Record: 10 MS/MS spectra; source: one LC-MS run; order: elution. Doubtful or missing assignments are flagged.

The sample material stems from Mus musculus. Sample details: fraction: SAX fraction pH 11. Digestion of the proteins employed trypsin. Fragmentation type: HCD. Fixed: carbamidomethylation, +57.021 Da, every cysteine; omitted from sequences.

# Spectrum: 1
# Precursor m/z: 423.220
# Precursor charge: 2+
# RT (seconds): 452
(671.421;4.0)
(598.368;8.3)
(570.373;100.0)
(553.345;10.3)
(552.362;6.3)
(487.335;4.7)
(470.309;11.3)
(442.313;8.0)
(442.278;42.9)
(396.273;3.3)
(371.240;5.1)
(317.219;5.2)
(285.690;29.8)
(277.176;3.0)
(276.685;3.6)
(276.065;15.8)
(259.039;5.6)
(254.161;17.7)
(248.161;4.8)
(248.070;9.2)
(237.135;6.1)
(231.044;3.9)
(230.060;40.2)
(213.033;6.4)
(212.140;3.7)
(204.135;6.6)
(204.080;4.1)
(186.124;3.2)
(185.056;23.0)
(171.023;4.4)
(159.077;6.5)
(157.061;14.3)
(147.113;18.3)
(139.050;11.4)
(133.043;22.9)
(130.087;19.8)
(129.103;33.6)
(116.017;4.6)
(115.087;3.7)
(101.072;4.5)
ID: CDPRLGK (0.99)
Fragment matches: 129.103 y1-H2O, 130.087 y1-NH3, 133.043 a1, 147.113 y1, 186.124 y2-H2O, 204.135 y2, 248.070 a2, 254.161 internal PR, 276.065 b2, 277.176 y5-NH3++, 285.690 y5++, 317.219 y3, 553.345 y5-NH3, 570.373 y5

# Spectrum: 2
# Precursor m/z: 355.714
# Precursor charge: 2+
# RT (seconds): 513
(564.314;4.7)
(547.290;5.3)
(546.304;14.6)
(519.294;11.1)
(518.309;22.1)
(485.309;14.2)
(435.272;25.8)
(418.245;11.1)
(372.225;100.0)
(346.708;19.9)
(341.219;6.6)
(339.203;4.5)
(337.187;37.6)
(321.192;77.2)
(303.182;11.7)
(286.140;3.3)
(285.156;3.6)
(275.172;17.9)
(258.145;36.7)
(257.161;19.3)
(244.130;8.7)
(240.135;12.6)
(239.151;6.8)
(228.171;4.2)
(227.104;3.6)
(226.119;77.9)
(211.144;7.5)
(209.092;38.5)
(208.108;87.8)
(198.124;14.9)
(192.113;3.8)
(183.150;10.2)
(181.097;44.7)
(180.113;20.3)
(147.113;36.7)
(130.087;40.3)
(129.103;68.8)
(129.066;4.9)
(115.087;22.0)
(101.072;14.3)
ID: KSPGPPK (0.50) / GPPKSPK (0.30)
More than one sequence is compatible with the scan.
Fragment matches (best match): 129.103 y1-H2O, 130.087 y1-NH3, 147.113 y1, 198.124 b2-H2O, 341.219 y3, 346.708 prec-H2O++, 546.304 b6-H2O, 547.290 b6-NH3, 564.314 b6

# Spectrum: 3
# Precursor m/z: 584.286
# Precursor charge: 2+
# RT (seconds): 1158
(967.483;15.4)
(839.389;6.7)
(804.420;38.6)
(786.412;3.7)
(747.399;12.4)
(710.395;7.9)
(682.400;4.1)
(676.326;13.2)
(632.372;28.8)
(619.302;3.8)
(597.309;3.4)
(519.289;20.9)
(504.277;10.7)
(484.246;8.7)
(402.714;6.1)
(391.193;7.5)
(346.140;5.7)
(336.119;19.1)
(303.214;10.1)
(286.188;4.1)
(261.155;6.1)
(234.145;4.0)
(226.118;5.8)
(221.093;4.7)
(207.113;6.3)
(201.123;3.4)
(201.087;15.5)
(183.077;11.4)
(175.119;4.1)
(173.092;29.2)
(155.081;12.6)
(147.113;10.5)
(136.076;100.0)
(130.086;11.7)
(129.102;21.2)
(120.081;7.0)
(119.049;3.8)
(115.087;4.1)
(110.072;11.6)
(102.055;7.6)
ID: EAYGDLSERK (0.99)
Fragment matches: 102.055 a1, 129.102 y1-H2O, 130.086 y1-NH3, 136.076 Y immonium, 147.113 y1, 173.092 a2, 183.077 b2-H2O, 201.087 b2, 201.123 internal LS, 221.093 internal YG, 286.188 y2-NH3, 303.214 y2, 336.119 internal YGD, 346.140 b3-H2O, 402.714 y7++, 484.246 y8++, 519.289 y4, 632.372 y5, 747.399 y6, 786.412 y7-H2O, 804.420 y7, 967.483 y8

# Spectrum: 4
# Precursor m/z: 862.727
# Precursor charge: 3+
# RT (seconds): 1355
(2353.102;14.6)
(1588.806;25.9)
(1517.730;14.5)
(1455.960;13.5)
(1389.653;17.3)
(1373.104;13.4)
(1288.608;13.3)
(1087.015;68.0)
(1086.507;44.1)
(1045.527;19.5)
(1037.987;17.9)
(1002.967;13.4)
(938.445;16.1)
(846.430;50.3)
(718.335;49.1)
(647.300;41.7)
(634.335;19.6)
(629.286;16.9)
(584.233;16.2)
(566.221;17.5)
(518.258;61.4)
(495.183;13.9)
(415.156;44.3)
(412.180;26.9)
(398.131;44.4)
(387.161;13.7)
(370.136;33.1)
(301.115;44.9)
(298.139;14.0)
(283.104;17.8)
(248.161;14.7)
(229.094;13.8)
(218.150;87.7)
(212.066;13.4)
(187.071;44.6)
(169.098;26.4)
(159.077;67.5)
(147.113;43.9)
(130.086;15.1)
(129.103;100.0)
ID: DANNPAENGDAKTDQAQKAEGAGDAK (0.99)
Fragment matches: 129.103 y1-H2O, 130.086 y1-NH3, 147.113 y1, 159.077 a2, 169.098 internal PA, 187.071 b2, 218.150 y2, 229.094 internal NN, 283.104 b3-H2O, 298.139 internal PAE, 301.115 b3, 387.161 a4, 398.131 b4-NH3, 412.180 internal NPAE, 415.156 b4, 495.183 b5-NH3, 518.258 y6, 566.221 b6-NH3, 584.233 internal PAENGD, 629.286 y7-H2O, 647.300 y7, 718.335 y8, 846.430 y9, 1037.987 y21++, 1045.527 y11, 1086.507 y22++, 1087.015 y22++ isotope, 1288.608 y13, 1389.653 y14, 1588.806 y16

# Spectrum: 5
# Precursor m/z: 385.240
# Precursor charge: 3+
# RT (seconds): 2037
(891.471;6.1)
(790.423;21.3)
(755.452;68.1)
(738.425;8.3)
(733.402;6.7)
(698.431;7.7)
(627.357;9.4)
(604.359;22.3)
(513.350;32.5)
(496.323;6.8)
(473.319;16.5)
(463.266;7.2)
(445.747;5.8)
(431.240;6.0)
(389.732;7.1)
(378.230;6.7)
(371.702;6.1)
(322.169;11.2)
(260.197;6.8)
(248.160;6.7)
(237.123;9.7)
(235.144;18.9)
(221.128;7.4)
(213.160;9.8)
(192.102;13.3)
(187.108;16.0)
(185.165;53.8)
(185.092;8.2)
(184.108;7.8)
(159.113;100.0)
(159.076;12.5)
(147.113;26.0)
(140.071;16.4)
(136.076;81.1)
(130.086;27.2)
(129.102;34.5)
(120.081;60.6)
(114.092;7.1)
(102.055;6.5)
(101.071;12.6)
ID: LVSVGGQPRIK (0.99)
Fragment matches: 101.071 Q immonium, 129.102 y1-H2O, 130.086 y1-NH3, 147.113 y1, 185.165 a2, 213.160 b2, 260.197 y2, 378.230 y7++, 496.323 y4-NH3, 513.350 y4, 698.431 y6, 755.452 y7
Probable second peptide in the scan: VYTGEMGRLK [z=3] - 473.319 y4, 604.359 y5, 733.402 y6, 790.423 y7, 891.471 y8

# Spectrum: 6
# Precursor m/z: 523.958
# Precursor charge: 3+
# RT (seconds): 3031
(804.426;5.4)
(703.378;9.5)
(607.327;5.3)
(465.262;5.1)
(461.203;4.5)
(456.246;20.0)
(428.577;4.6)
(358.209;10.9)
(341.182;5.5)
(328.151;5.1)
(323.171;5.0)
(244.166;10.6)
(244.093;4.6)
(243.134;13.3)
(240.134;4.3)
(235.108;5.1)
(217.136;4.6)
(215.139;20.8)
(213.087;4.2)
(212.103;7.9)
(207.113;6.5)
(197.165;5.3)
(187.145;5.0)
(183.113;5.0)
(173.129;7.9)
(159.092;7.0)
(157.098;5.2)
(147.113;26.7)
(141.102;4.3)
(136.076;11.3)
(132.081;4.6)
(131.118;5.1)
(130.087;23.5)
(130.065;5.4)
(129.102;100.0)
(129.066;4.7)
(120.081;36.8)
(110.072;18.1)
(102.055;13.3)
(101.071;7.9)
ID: KLQDEIDRTLPNK (0.60)
Fragment matches: 101.071 Q immonium, 102.055 E immonium, 129.102 y1-H2O, 130.087 y1-NH3, 147.113 y1, 341.182 y3-NH3, 358.209 y3, 703.378 b12-H2O++

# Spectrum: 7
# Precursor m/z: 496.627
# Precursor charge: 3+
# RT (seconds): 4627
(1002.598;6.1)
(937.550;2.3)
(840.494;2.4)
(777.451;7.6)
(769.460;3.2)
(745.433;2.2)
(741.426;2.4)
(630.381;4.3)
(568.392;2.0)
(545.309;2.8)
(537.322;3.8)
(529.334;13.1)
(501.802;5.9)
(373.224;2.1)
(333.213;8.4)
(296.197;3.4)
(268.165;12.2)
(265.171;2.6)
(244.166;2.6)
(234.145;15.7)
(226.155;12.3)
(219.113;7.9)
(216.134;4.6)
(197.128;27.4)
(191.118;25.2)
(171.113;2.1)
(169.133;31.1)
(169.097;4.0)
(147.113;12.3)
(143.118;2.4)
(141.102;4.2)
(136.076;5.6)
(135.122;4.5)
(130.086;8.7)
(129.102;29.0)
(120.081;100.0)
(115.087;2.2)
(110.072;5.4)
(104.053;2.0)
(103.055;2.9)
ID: FAPVAPKFTPVVSK (0.99)
Fragment matches: 120.081 F immonium, 129.102 y1-H2O, 130.086 y1-NH3, 141.102 internal AP-CO, 143.118 internal VA-CO, 147.113 y1, 169.097 internal AP, 169.133 internal PV-CO, 171.113 internal VA, 191.118 a2, 197.128 internal PV, 216.134 y2-H2O, 219.113 b2, 226.155 internal PK, 234.145 y2, 265.171 y5++, 268.165 internal APV, 296.197 internal PVV, 333.213 y3, 373.224 internal PKF, 501.802 y9++, 529.334 y5, 537.322 y10++, 630.381 y6, 777.451 y7, 1002.598 y9

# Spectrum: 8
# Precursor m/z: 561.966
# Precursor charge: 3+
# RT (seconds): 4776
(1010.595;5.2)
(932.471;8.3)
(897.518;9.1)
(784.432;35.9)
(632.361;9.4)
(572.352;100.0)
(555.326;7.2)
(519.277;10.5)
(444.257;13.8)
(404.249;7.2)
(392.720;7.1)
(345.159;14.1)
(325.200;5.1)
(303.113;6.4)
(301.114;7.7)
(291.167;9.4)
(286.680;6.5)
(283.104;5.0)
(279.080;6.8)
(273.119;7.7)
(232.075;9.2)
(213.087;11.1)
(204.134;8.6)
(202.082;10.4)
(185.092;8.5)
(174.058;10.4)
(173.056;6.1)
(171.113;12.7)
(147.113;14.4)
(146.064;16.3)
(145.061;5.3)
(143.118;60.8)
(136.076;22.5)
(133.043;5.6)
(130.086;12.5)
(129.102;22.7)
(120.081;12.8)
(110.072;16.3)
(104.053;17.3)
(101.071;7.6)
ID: GLSNACALLPDPARTK (0.90)
Fragment matches: 129.102 y1-H2O, 130.086 y1-NH3, 133.043 C(cam) immonium, 143.118 a2, 147.113 y1, 171.113 b2, 185.092 internal PD-CO, 202.082 internal SN, 213.087 internal PD, 232.075 internal AC, 273.119 internal SNA, 286.680 y5++, 303.113 internal ACA, 325.200 internal PAR, 345.159 internal CAL, 392.720 y7++, 555.326 y5-NH3, 572.352 y5, 784.432 y7, 897.518 y8, 1010.595 y9

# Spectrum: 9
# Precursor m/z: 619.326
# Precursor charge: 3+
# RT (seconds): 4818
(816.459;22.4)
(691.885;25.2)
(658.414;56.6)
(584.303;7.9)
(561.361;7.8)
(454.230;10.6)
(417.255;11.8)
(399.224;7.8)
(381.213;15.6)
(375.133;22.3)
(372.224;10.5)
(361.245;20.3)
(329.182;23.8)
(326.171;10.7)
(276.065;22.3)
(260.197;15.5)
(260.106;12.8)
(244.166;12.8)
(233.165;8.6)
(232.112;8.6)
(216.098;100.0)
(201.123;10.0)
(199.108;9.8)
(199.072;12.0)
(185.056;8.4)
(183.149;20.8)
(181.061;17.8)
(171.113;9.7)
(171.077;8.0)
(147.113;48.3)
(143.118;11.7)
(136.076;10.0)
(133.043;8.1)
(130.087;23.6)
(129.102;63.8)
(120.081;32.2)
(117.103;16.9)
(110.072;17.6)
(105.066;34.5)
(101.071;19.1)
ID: VCDVPLDQLPRSESLK (0.90)
Fragment matches: 101.071 Q immonium, 129.102 y1-H2O, 130.087 y1-NH3, 133.043 C(cam) immonium, 147.113 y1, 232.112 a2, 260.106 b2, 260.197 y2, 326.171 internal PLD, 375.133 b3, 454.230 internal PLDQ, 691.885 y12++, 816.459 y7

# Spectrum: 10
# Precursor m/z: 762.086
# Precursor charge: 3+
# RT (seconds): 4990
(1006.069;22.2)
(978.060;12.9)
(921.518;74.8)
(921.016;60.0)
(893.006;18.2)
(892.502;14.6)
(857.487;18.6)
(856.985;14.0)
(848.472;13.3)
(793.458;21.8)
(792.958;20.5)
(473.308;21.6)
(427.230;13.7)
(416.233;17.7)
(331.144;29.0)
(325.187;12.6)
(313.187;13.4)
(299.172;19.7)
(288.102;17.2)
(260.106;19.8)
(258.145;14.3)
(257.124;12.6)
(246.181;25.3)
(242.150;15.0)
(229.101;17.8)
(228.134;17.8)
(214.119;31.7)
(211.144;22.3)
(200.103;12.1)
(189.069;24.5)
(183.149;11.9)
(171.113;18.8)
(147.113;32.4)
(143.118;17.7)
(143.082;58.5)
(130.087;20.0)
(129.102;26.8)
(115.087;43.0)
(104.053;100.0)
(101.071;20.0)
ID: AAMGLGAQGLILSRDNKDQVVK (0.90)
Fragment matches: 101.071 Q immonium, 104.053 M immonium, 115.087 a2, 129.102 y1-H2O, 130.087 y1-NH3, 143.082 b2, 143.118 internal GL-CO, 147.113 y1, 171.113 internal GL, 189.069 internal MG, 200.103 internal AQ, 228.134 internal QV, 242.150 internal LGA, 246.181 y2, 257.124 internal GAQ, 260.106 internal AMG, 299.172 internal QGL, 331.144 b4, 473.308 y4, 792.958 y14++, 793.458 y14++ isotope, 848.472 y15-NH3++, 856.985 y15++, 857.487 y15++ isotope, 892.502 y16++, 893.006 y16++ isotope, 921.016 y17++, 921.518 y17++ isotope, 1006.069 y19++